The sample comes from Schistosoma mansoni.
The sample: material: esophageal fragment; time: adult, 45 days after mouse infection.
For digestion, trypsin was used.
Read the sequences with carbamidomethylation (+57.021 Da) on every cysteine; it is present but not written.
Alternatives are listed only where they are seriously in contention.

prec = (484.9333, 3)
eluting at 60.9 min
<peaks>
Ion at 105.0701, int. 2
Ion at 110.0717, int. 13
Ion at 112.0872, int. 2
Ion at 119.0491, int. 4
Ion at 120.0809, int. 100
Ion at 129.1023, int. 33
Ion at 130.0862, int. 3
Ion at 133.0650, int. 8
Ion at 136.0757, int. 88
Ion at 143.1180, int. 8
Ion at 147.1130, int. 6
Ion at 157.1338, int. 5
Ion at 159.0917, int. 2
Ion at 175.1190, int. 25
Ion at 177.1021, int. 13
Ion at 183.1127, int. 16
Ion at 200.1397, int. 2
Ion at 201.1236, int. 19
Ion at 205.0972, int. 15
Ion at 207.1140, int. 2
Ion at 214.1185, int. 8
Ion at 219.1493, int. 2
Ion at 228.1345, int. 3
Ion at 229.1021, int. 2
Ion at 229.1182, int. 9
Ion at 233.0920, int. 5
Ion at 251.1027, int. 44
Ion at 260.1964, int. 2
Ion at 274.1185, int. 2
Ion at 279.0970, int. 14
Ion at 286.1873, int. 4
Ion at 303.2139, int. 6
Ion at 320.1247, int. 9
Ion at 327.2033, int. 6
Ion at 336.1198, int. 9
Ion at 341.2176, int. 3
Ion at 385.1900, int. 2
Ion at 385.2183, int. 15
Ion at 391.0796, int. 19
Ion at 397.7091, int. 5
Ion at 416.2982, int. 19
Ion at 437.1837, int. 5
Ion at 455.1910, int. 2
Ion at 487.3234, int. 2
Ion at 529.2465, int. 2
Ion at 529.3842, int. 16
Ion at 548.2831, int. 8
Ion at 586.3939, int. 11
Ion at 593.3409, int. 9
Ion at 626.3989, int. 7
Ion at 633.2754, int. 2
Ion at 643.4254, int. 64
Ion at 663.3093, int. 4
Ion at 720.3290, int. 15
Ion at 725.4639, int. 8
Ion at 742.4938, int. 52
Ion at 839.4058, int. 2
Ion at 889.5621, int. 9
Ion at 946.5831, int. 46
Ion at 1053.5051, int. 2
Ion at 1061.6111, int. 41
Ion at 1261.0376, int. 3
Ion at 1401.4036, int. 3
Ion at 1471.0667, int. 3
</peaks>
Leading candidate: LDYDGFVNLIKR
Probability: 99%
Formula: C67H105N17O19
Calculated monoisotopic mass: 1451.7773 Da
Bonds covered: 10 of 11
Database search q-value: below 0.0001
Source protein: Myosin regulatory light chain, putative (G4LUD9)
What each peak is:
  120.0809 F immonium
  136.0757 Y immonium
  643.4254 y5
  742.4938 y6
  946.5831 y8
  251.1027 DY-CO internal
  1061.6111 y9
  175.1190 y1
  416.2982 y3
  201.1236 a2
  529.3842 y4
  205.0972 GF internal
  279.0970 DY internal
  177.1021 GF-CO internal
  229.1182 b2
  889.5621 y7
  336.1198 YDG internal
  320.1247 DGF internal
  725.4639 y6-NH3
  214.1185 VN internal
  626.3989 y5-NH3
  303.2139 y2
  327.2033 VNL internal
  286.1873 y2-NH3
  228.1345 NL internal
  341.2176 NLI internal
  200.1397 y3-NH3++
  112.0872 R-NH3 immonium